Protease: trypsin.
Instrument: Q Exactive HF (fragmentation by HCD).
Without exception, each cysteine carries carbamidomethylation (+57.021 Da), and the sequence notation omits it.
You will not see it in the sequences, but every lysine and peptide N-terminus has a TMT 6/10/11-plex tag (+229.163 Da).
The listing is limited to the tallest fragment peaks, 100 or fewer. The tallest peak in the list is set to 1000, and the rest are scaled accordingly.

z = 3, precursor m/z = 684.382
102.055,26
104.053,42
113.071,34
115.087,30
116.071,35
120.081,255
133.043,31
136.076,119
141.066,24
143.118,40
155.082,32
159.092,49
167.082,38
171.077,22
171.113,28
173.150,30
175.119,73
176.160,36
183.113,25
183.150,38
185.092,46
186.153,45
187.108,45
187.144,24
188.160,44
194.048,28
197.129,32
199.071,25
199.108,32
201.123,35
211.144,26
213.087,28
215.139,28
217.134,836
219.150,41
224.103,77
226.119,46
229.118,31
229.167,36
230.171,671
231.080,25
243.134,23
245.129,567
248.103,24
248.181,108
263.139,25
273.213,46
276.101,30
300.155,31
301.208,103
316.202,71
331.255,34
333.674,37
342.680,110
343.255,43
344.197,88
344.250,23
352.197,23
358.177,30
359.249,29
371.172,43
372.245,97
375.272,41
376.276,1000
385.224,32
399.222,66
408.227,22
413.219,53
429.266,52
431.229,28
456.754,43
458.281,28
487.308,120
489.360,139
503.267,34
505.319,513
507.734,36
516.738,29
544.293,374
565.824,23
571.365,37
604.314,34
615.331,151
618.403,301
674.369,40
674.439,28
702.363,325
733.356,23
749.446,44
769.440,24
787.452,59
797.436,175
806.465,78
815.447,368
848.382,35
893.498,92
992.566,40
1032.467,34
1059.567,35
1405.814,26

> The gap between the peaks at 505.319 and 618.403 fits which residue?
The spacing of 113.084 matches leucine or isoleucine (L/I), whose residue mass is 113.084.

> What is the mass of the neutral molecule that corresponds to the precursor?
First m/z − 1.00728, then × 3: 2050.124 Da.

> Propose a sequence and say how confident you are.
* AAGDASLPFVSGMLEK (99%)

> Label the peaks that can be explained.
  376.28 y1
  217.13 int(PF-CO)
  230.17 whole tag
  245.13 int(PF)
  505.32 y2
  544.29 b4
  815.45 b7
  702.36 b6
  618.40 y3
  120.08 Imm-F
  797.44 b7-H2O
  615.33 b5
  487.31 y2-H2O
  301.21 b1
  372.25 b2
  893.50 y6
  344.20 int(PFV)
  806.47 y5
  787.45 a7
  429.27 b3
  273.21 a1
  187.11 int(VS)
  749.45 y4
  104.05 Imm-M
  674.37 a6
  992.57 y7
  183.15 int(LP-CO)
  1059.57 b9
  201.12 int(SL)
  276.10 int(SGM)
  359.25 y1-NH3
  431.23 int(PFVS)
  215.14 int(LE-CO)
  102.06 Imm-E
  211.14 int(LP)
  183.11 int(SL-H2O)
  243.13 int(LE)
  344.25 a2

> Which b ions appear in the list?
b1, b2, b3, b4, b5, b6, b7 and b9.

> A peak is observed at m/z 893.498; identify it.
Ion: y6. m/z: 893.498. Corresponds to the last 6 residues (SGMLEK), charge 1+.

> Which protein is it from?
Light harvesting protein (Lhcf21_1, R1CGG7), residues 239 to 254.

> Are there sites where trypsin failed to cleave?
Zero.